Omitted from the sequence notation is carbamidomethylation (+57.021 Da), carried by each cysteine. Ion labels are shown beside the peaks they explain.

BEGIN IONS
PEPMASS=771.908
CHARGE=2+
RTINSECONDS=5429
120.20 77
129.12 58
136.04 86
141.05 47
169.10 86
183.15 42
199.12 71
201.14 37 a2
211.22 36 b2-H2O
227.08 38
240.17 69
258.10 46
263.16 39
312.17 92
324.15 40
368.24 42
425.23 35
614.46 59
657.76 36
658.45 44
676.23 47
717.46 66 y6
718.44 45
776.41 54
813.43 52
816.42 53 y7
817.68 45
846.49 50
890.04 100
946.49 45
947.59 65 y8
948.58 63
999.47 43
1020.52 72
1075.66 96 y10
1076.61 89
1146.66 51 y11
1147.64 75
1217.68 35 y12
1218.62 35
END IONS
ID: LDPAAGAMVSAVWVR (high)
Chemical formula: C69H111N19O19S
Calculated mass: 1541.8024 Da
Bonds covered: 6 of 14
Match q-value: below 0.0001
Neutral mass: 1541.801 Da
Order not shown by the fragments: L1-P3, G6-A7, S10-R15

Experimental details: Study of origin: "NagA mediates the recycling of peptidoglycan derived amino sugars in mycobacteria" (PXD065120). Biological source: Mycolicibacterium smegmatis. The sample: material: whole cells; medium: Middlebrook 7H9; time: mid-exponential phase (OD600 0.8); genotype: wild type. The proteins underwent trypsin digestion. Source instrument: Orbitrap Fusion. Fragment m/z values are accurate only to about 0.5.